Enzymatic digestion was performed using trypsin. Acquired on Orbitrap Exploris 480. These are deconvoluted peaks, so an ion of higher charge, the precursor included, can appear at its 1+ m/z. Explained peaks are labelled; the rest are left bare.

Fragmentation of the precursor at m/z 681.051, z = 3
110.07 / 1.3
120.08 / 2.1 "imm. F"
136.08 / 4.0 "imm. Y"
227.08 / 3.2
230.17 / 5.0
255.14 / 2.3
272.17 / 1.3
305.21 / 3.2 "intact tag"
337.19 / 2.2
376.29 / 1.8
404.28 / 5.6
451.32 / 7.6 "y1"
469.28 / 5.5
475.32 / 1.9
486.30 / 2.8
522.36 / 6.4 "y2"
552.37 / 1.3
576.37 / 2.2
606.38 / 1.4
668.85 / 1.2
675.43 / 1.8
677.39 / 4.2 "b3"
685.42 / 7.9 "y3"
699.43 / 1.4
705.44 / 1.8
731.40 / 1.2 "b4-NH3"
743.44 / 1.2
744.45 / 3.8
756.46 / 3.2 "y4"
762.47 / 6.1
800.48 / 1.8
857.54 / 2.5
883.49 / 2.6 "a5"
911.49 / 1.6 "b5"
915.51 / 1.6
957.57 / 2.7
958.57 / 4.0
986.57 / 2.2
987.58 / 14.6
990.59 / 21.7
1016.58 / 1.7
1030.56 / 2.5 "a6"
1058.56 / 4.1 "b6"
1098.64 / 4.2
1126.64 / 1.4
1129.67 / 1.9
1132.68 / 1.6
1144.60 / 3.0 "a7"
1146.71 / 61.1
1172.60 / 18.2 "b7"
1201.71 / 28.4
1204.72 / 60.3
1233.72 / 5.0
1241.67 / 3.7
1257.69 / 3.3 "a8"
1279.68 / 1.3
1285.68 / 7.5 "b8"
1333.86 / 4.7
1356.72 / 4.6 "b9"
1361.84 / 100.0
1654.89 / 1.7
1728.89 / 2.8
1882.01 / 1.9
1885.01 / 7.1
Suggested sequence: (tmtpro)-RTDAYFNLAYAK(tmtpro) (prob. 0.99)
Elemental formula: C82[13C]14H147N19[15N]4O25
Calculated monoisotopic mass: 2040.1290 Da
Intensity explained: 18%
Backbone bonds with an ion: 8 of 11